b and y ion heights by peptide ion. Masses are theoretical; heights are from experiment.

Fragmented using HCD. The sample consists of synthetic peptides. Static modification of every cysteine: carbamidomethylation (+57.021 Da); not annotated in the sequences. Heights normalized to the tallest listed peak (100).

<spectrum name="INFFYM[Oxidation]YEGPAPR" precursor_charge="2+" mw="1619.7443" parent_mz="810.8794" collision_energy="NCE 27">
<mz>175.119 228.134 272.172 343.209 375.203 440.262 468.716 497.283 522.271 550.247 623.782 626.326 685.334 697.316 754.337 789.389 832.370 936.424 995.433 1099.488 1124.476 1246.556 1393.625 1507.667</mz>
<rel>3 100 31 2 65 18 1 64 8 14 7 30 4 18 4 47 3 46 2 74 2 40 21 2</rel>
<ion>"y1" "b2" "y2" "y3" "b3" "y4" "y8++" "y5" "b4" "y9++" "y10++" "y6" "b5" "y11++" "y12++" "y7" "b6" "y8" "b7" "y9" "b8" "y10" "y11" "y12"</ion>
</spectrum>

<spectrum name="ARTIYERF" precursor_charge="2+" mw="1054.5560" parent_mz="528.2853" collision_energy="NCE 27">
<mz>166.086 228.146 303.174 322.187 329.193 442.277 445.746 451.230 605.341 614.293 727.377 734.383 828.425</mz>
<rel>25 4 2 51 4 26 100 2 35 8 6 66 13</rel>
<ion>"y1" "b2" "b5++" "y2" "b3" "b4" "b7++" "y3" "b5" "y4" "y5" "b6" "y6"</ion>
</spectrum>

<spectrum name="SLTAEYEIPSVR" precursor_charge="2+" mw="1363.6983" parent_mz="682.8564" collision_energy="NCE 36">
<mz>175.119 201.123 274.187 302.171 361.219 373.208 458.272 502.251 571.356 700.399 863.462 992.505 1063.542 1164.589</mz>
<rel>23 47 3 20 4 3 100 3 60 50 82 52 41 30</rel>
<ion>"y1" "b2" "y2" "b3" "y3" "b4" "y4" "b5" "y5" "y6" "y7" "y8" "y9" "y10"</ion>
</spectrum>

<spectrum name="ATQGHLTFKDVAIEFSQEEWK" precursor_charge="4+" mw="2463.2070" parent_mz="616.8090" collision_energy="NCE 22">
<mz>147.113 173.092 333.192 360.172 403.688 423.891 461.586 462.235 477.222 504.600 541.743 553.623 582.633 591.277 599.814 635.333 691.875 709.363 719.336 722.029 756.396 764.715 773.374 806.368 829.930 856.431 873.446 937.476 953.436 1001.997 1066.518 1082.479</mz>
<rel>5 3 9 4 15 1 2 4 29 14 2 2 11 19 4 49 40 4 17 2 100 4 4 38 24 5 8 1 30 2 7 7</rel>
<ion>"y1" "b2" "y2" "y5++" "y6++" "b12+++" "b13+++" "y3" "y7++" "b14+++" "y8++" "b15+++" "b16+++" "y4" "b11++" "b12++" "b13++" "b7" "y5" "y18+++" "b14++" "y19+++" "b20+++" "y6" "b15++" "b8" "b16++" "b17++" "y7" "b18++" "b19++" "y8"</ion>
</spectrum>

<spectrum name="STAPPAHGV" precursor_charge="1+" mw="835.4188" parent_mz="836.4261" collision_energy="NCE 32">
<mz>260.124 312.167 357.177 383.204 454.230 480.257 525.267 577.309 648.346 662.326 719.347</mz>
<rel>2 28 2 2 1 15 3 100 9 11 4</rel>
<ion>"b3" "y3" "b4" "y4" "b5" "y5" "b6" "y6" "y7" "b7" "b8"</ion>
</spectrum>

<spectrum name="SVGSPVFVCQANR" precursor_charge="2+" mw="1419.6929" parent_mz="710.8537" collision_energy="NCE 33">
<mz>175.119 187.108 244.129 289.162 331.161 360.199 374.182 428.214 447.716 488.258 527.282 545.777 589.293 648.288 747.357 894.425 993.493 1090.546 1177.578 1234.600</mz>
<rel>13 77 38 9 14 11 2 3 2 17 2 27 2 60 52 100 23 96 4 36</rel>
<ion>"y1" "b2" "b3" "y2" "b4" "y3" "y6++" "b5" "y7++" "y4" "b6" "y9++" "y10++" "y5" "y6" "y7" "y8" "y9" "y10" "y11"</ion>
</spectrum>

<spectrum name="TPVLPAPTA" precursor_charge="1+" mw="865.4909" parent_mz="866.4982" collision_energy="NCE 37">
<mz>191.103 199.108 288.155 298.176 359.193 411.260 456.245 508.313 569.329 579.350</mz>
<rel>12 49 100 65 10 16 13 3 3 2</rel>
<ion>"y2" "b2" "y3" "b3" "y4" "b4" "y5" "b5" "y6" "b6"</ion>
</spectrum>

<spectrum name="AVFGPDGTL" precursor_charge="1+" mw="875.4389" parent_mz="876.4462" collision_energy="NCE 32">
<mz>171.113 233.150 290.171 318.181 375.203 405.198 502.251 559.272 587.282 644.304 706.341 745.352</mz>
<rel>7 2 2 4 6 2 100 58 2 5 30 4</rel>
<ion>"b2" "y2" "y3" "b3" "b4" "y4" "y5" "y6" "b6" "b7" "y7" "b8"</ion>
</spectrum>

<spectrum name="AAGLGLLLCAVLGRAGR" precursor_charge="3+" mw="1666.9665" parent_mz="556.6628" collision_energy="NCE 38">
<mz>143.081 175.119 200.103 232.140 303.178 400.248 480.264 516.300 536.806 593.348 629.384 649.890 678.401 728.453 734.943 763.453 798.972 799.490 959.520 1072.604</mz>
<rel>21 15 31 2 2 2 18 5 40 47 8 18 100 4 7 39 1 11 7 2</rel>
<ion>"b2" "y1" "b3" "y2" "y3" "y8++" "y9++" "y5" "y10++" "y11++" "y6" "y12++" "y13++" "y7" "y14++" "y15++" "y16++" "y8" "y9" "y10"</ion>
</spectrum>

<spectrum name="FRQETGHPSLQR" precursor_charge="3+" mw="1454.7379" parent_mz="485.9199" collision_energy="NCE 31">
<mz>175.119 300.677 303.178 304.177 369.206 416.262 428.707 448.241 477.233 503.294 520.749 561.278 576.791 577.291 600.346 641.320 662.326 719.347 856.406</mz>
<rel>9 52 2 2 3 8 24 3 2 26 1 5 1 2 100 1 4 44 24</rel>
<ion>"y1" "y5++" "y2" "b2" "y6++" "y3" "b7++" "y8++" "b8++" "y4" "b9++" "b4" "y10++" "b10++" "y5" "b11++" "b5" "b6" "b7"</ion>
</spectrum>